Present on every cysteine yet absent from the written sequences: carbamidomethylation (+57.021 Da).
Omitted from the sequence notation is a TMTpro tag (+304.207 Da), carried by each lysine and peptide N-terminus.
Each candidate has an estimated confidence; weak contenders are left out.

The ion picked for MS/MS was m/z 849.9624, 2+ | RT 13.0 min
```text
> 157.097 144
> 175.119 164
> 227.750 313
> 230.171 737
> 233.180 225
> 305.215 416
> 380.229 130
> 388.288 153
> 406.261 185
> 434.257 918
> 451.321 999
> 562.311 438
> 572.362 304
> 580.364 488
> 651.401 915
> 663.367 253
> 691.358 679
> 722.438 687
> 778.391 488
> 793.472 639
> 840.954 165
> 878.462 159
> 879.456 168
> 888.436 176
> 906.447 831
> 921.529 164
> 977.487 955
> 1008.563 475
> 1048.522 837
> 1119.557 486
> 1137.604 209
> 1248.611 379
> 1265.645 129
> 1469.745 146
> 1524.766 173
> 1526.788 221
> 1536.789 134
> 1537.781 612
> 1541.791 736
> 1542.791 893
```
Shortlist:
#1 EQESQAAAEK: firm, 99%
Monoisotopic mass: 1697.9081 Da; Precursor mass error: +1.2 ppm; Matched intensity: 68%; Bonds covered: 9 of 9; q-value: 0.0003; Source protein: Myomegalin (PDE4DIP, Q5VU43); Taxon: Homo sapiens; Measured neutral mass: 1697.910 Da
Annotated peaks:
```text
> 157.097 144 = n/a
> 175.119 164 = n/a
> 227.750 313 = n/a
> 230.171 737 = n/a
> 233.180 225 = n/a
> 305.215 416 = cleaved tag
> 380.229 130 = n/a
> 388.288 153 = n/a
> 406.261 185 = a1
> 434.257 918 = b1
> 451.321 999 = y1
> 562.311 438 = b2
> 572.362 304 = n/a
> 580.364 488 = y2
> 651.401 915 = y3
> 663.367 253 = a3
> 691.358 679 = b3
> 722.438 687 = y4
> 778.391 488 = b4
> 793.472 639 = y5
> 840.954 165 = prec-H2O++
> 878.462 159 = n/a
> 879.456 168 = n/a
> 888.436 176 = b5-H2O
> 906.447 831 = b5
> 921.529 164 = y6
> 977.487 955 = b6
> 1008.563 475 = y7
> 1048.522 837 = b7
> 1119.557 486 = b8
> 1137.604 209 = y8
> 1248.611 379 = b9
> 1265.645 129 = n/a
> 1469.745 146 = n/a
> 1524.766 173 = n/a
> 1526.788 221 = n/a
> 1536.789 134 = n/a
> 1537.781 612 = n/a
> 1541.791 736 = n/a
> 1542.791 893 = n/a
```

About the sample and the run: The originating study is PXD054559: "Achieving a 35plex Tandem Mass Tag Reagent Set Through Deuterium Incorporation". Sample species: Homo sapiens. The sample: material: cells. The proteins were cleaved with trypsin. For these spectra the fragmentation method was HCD.